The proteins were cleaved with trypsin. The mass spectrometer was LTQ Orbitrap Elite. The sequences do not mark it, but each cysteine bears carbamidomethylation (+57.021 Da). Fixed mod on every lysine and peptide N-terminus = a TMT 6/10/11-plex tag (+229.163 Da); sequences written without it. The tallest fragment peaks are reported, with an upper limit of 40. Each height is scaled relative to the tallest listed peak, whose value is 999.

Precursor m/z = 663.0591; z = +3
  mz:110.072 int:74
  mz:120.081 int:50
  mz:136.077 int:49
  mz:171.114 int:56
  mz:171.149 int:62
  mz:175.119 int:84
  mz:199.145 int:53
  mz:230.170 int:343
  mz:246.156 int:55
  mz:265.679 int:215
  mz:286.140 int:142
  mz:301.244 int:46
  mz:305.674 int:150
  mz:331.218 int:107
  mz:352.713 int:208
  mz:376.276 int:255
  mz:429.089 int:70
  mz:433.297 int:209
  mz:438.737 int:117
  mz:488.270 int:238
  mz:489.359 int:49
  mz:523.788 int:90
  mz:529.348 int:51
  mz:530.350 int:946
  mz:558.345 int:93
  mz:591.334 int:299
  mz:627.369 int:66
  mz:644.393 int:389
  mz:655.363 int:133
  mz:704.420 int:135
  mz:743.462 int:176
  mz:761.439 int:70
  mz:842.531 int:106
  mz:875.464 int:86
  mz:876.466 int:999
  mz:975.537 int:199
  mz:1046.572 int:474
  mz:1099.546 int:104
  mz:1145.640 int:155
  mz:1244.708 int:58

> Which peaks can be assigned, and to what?
136.077: imm Y, 171.114: LG internal, 171.149: VV-CO internal, 199.145: VV internal, 230.170: tag ion, 265.679: y3++, 286.140: LGD internal, 331.218: b1+, 376.276: y1+, 433.297: y2+, 530.350: y3+, 591.334: b3+, 627.369: y4-NH3+, 644.393: y4+, 704.420: b4+, 743.462: y5+, 761.439: b5+, 842.531: y6+, 876.466: b6+, 975.537: b7+, 1046.572: b8+, 1145.640: b9+, 1244.708: b10+

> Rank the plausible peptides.
- TPYLGDVAVVVNPGK, probability 0.99

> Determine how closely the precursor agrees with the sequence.
Calc. m/z 663.0591, error 0.0 ppm.